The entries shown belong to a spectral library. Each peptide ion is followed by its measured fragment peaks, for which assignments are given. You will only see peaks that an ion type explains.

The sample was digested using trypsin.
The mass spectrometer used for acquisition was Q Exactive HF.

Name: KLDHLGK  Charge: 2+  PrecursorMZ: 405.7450
101.107 51 a1+
110.071 862 imm. H
129.102 999 y1-H2O+
130.086 358 y1-NH3+
147.112 521 y1+
186.123 111 y2-H2O+
187.108 122 y2-NH3+
204.133 294 y2+
242.185 50 b2+
317.216 48 y3+
494.270 163 b4+
607.355 46 b5+
Probability correct: 0.85

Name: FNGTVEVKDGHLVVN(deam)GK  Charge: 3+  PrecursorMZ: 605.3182
102.055 37 imm. E
110.071 57 imm. H
120.081 999 imm. F
129.102 323 y1-H2O+
130.086 84 y1-NH3+
131.081 28 int. GT-CO
147.112 145 y1+
159.076 58 int. GT
173.128 73 int. TV-CO
186.124 34 y2-H2O+
201.123 94 int. TV
204.134 304 y2+
229.118 58 int. VE
234.123 37 a2+
244.129 202 int. KD
245.092 94 b2-NH3+
262.118 132 b2+
301.151 31 y3-H2O+
319.162 259 y3+
387.184 45 int. GTVE
400.219 45 y4-H2O+
403.159 24 b4-NH3+
418.228 152 y4+
517.297 76 y5+
534.292 38 y10++
583.823 37 y11++
630.388 52 y6+
639.345 65 y12-H2O++
648.347 52 y12++
697.883 54 y13++
767.440 24 y7+
767.904 23 y15-H2O++
768.408 44 y15-NH3++
776.917 77 y15++
824.455 44 y8+
833.946 33 y16++
939.485 82 y9+
1067.574 42 y10+
1166.640 23 y11+
Probability correct: 0.99